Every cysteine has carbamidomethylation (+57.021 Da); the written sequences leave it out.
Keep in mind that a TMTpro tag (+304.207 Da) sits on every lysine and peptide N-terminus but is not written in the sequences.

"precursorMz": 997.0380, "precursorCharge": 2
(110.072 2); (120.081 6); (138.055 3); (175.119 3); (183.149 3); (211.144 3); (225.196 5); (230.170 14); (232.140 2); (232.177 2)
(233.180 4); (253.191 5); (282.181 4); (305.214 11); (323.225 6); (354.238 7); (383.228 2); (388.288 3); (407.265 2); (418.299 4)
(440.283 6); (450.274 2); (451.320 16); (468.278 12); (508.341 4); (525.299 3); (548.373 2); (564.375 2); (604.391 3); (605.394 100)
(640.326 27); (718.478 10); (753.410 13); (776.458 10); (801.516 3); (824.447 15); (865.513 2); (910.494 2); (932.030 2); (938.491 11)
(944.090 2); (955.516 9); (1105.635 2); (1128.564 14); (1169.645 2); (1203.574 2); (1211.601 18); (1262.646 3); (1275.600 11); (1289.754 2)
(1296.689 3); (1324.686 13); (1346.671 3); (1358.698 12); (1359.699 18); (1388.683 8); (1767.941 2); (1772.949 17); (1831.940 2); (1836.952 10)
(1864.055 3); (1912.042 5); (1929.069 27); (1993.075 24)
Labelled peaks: y3 605.394, b3 640.326, prec 1993.075, b8-CH4SO 1211.601, y1 451.320, b5 824.447, b7 1128.564, b9-CH4SO 1324.686, b4 753.410, b1 468.278, b8 1275.600, b6 938.491, tag ion 305.214, y4 718.478, b9 1388.683, a1 440.283, y2 508.341, y5-CH4SO 801.516, int(IP-CO) 183.149, int(IP) 211.144, b2 525.299, y7-CH4SO 1105.635, y5 865.513, y9-CH4SO 1289.754, a6 910.494
Likeliest peptide: YGDLANW(+3.99)M(+15.99)IPGK, 0.90
Molecular formula: C78[13C]14H143N17[15N]4O25S
Mass error: -1.1 ppm
Matched intensity: 61%
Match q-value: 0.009
Precursor neutral mass: 1992.061 Da
Order not fixed by the main ion series: none

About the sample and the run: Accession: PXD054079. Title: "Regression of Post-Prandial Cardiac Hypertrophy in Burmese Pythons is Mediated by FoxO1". organism=Python bivittatus. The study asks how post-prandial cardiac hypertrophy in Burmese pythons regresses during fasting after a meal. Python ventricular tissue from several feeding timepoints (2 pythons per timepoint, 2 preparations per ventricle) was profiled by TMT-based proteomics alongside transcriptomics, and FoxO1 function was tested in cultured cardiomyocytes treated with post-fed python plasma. The sample: material: heart ventricle tissue; mixed: pooled feeding timepoints (TMT multiplex). Proteins were cut into peptides with trypsin. Acquired on Q Exactive HF-X. Fragment m/z values are singly charged equivalents where a charge could be assigned, and as recorded otherwise.